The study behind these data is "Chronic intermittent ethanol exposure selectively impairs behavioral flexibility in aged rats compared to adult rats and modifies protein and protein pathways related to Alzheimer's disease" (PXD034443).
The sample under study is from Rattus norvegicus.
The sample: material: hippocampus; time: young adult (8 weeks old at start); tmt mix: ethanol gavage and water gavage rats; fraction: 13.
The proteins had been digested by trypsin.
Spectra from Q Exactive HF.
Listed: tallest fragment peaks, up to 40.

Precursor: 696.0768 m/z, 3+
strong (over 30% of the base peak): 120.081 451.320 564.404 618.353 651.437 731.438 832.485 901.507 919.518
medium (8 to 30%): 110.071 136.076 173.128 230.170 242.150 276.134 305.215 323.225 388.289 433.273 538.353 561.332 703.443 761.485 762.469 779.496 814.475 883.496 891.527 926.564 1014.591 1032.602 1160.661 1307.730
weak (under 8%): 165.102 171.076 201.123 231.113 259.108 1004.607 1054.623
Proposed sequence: (+304.21)-QQGITSLQFQSLK(+304.21)
Confidence: 0.99
Other possibilities: none close
Modified residues: a TMTpro tag on the N-terminus and a TMTpro tag on K13 | Elemental formula: C81[13C]14H158N20[15N]4O27 | Monoisotopic mass: 2085.2079 Da | Mass error: +0.3 ppm | Intensity explained: 89% | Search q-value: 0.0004 | Protein: Receptor tyrosine-protein kinase erbB-4 (Erbb4, Q62956) | Organism: Rattus norvegicus | Precursor neutral mass: 2085.209 Da
Fragment annotation: 451.320 (y1) | 564.404 (y2) | 651.437 (y3) | 779.496 (y4) | 926.564 (y5) | 1054.623 (y6) | 433.273 (b1) | 561.332 (b2) | 618.353 (b3) | 731.438 (b4) | 832.485 (b5) | 919.518 (b6) | 1032.602 (b7) | 1160.661 (b8) | 1307.730 (b9) | 761.485 (y4-H2O) | 762.469 (y4-NH3) | 814.475 (b5-H2O) | 901.507 (b6-H2O) | 1014.591 (b7-H2O) | 703.443 (a4) | 891.527 (a6) | 1004.607 (a7) | 173.128 (int. SL-CO) | 201.123 (int. SL) | 242.150 (int. LQ) | 276.134 (int. QF) | 120.081 (Imm-F) | 305.215 (tag ion)